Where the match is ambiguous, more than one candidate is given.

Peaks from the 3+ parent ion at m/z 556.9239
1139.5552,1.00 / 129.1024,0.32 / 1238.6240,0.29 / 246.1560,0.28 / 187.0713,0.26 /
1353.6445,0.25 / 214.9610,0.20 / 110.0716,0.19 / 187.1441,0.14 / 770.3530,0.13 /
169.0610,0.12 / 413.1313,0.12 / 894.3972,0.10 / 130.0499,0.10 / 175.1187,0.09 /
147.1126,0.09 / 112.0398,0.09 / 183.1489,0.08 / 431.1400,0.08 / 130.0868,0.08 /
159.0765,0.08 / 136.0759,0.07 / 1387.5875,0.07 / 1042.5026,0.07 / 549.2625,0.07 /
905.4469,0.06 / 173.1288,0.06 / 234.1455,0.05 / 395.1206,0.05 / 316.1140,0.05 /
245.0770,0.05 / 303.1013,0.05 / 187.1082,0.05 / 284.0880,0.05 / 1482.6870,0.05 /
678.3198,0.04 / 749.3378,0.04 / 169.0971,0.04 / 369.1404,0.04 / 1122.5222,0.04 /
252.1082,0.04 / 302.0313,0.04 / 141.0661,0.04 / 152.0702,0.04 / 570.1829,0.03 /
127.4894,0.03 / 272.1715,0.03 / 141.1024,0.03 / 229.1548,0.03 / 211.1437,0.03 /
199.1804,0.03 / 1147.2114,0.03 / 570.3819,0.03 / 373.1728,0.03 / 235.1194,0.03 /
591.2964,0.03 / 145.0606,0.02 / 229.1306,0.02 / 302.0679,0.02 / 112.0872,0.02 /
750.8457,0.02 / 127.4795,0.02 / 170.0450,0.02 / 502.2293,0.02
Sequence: [+42.0106]-SGEDVPHRAESSEAR
Certainty: 99%
Runners-up: none
Modified residues: acetylation on the N-terminus; Formula: C66H105N23O28; Theoretical neutral mass: 1667.7499 Da; Precursor mass error: -0.0 ppm; Cleavages seen: 11 of 14; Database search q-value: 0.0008; Taxon: Mus musculus; Precursor neutral mass: 1667.750 Da; Order taken from the database: A9-E10, S11-E13
Matched peaks:
y10: 1139.5552
y11: 1238.6240
y2: 246.1560
b2: 187.0713
y12: 1353.6445
H immonium: 110.0716
y14^2: 770.3530
b2-H2O: 169.0610
b4-H2O: 413.1313
b1: 130.0499
y1: 175.1187
b4: 431.1400
a2: 159.0765
y9: 1042.5026
y5: 549.2625
y8: 905.4469
b3: 316.1140
internal-ED: 245.0770
y13: 1482.6870
y7: 749.3378
y10-NH3: 1122.5222
internal-PH: 235.1194
internal-PHRAE: 591.2964
y2-NH3: 229.1306
R-NH3 immonium: 112.0872

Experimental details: Species sampled: Mus musculus. Experimental condition: material: testis; genotype: wild type; time: adult; extract: immunoprecipitate. Proteins were digested with trypsin. Acquisition instrument: Q Exactive. Fragment m/z values are singly charged equivalents where a charge could be assigned, and as recorded otherwise.